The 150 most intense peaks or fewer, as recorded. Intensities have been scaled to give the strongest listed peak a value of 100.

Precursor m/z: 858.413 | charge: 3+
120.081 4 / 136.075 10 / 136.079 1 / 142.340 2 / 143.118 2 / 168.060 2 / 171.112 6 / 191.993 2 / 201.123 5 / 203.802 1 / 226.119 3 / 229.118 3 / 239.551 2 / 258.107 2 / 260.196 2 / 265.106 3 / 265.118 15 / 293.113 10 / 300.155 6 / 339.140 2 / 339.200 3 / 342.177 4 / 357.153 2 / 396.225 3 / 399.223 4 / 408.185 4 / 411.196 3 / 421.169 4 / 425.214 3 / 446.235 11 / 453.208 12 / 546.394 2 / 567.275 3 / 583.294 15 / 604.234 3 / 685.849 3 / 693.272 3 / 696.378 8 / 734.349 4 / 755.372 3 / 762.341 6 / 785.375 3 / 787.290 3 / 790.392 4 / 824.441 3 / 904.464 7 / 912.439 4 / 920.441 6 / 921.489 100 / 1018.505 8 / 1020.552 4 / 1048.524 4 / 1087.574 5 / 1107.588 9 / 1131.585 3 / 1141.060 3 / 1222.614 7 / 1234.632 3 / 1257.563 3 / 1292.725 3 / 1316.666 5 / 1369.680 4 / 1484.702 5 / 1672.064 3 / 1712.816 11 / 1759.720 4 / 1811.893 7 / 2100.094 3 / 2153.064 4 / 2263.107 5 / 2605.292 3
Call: YEQGGNIVDIDFDSVPQIHGQNK, probability 0.99
Mods: none
Share of listed intensity explained: 68%
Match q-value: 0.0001
From protein: Fibronectin-binding protein A (fnbA, Q99RD2)
Position in protein: 760-782
Protein's organism: Staphylococcus aureus
Precursor neutral mass: 2572.217 Da
Order not shown by the fragments: Y1-E2, G5-I7, D9-I10, G20-K23
Peak assignments: 921.489 is y8; 583.294 is y5; 265.118 is a2; 1712.816 is y15; 446.235 is y4; 293.113 is b2; 136.075 is Y immonium; 1107.588 is y10; 696.378 is y6; 1811.893 is y16; 904.464 is y8-NH3; 1222.614 is y11; 762.341 is b7; 1484.702 is y13; 2263.107 is y21-H2O; 201.123 is int(DI-CO); 734.349 is y13-NH3++; 342.177 is int(GGNI); 421.169 is b3; 1369.680 is y12; 2153.064 is y20; 1048.524 is y19++; 120.081 is F immonium; 790.392 is y14-H2O++; 1020.552 is y9; 1141.060 is y21++; 226.119 is int(PQ); 229.118 is int(DI); 824.441 is y7; 339.200 is int(PQI); 357.153 is int(QGGN); 258.107 is int(EQ)

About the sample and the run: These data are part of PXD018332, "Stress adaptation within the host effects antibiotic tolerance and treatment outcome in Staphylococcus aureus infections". This sample is of Staphylococcus aureus origin. Conditions of this sample: extract: insoluble protein fraction, trypsin digest. Proteolysis: trypsin. Source instrument: Q Exactive.